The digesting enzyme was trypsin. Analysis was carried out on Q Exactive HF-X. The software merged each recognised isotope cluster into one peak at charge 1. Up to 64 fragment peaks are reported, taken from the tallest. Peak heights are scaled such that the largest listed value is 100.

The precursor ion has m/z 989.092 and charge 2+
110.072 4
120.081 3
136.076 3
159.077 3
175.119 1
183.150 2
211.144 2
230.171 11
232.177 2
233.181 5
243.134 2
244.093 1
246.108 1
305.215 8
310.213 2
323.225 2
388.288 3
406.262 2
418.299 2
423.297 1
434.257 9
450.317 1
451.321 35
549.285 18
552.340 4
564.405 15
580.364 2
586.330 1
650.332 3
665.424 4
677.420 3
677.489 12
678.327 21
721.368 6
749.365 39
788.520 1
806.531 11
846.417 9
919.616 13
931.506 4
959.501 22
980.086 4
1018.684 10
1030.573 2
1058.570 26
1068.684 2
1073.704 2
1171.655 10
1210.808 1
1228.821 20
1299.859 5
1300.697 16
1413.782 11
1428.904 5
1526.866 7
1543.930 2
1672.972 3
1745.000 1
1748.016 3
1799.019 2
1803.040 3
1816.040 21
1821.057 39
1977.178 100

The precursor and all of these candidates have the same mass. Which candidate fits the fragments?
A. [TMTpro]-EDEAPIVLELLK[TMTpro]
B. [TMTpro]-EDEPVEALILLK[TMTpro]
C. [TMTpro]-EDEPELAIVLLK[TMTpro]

Option: A; peptide: [TMTpro]-EDEAPIVLELLK[TMTpro].

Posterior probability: 0.99
Assignments:
* 183.150 = internal-PI-CO
* 211.144 = internal-PI
* 243.134 = internal-LE
* 305.215 = cleaved tag
* 310.213 = internal-PIV
* 406.262 = a1
* 423.297 = internal-PIVL
* 434.257 = b1
* 451.321 = y1
* 549.285 = b2
* 552.340 = internal-PIVLE
* 564.405 = y2
* 650.332 = a3
* 665.424 = internal-PIVLEL
* 677.489 = y3
* 678.327 = b3
* 721.368 = a4
* 749.365 = b4
* 788.520 = y4-H2O
* 806.531 = y4
* 846.417 = b5
* 919.616 = y5
* 931.506 = a6
* 959.501 = b6
* 980.086 = precursor-H2O^2
* 1018.684 = y6
* 1030.573 = a7
* 1058.570 = b7
* 1171.655 = b8
* 1210.808 = y8-H2O
* 1228.821 = y8
* 1299.859 = y9
* 1300.697 = b9
* 1413.782 = b10
* 1428.904 = y10
* 1526.866 = b11
* 1543.930 = y11
* 1977.178 = precursor